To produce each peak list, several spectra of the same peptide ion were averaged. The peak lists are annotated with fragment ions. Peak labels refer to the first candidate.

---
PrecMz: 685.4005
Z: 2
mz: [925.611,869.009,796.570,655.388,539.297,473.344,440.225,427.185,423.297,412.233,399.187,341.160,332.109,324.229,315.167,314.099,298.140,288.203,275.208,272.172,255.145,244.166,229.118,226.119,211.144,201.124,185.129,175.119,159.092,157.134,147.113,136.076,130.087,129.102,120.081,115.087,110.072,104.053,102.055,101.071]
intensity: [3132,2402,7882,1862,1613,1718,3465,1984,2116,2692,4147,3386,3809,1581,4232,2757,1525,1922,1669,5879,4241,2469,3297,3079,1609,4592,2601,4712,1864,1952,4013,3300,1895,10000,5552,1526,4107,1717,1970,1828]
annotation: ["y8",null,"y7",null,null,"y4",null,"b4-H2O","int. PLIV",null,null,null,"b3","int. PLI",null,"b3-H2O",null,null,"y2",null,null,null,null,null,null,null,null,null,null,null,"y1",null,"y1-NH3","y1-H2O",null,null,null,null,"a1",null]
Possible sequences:
  ESDIEPLIVVKK	99%
Modifications: none; Elemental formula: C62H108N14O20; Monoisotopic mass: 1368.7864 Da; Explained intensity: 35%; Bonds covered: 6 of 11; Organism: Escherichia coli

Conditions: The origin of the sample is Escherichia coli. Note that fragmentation was by HCD.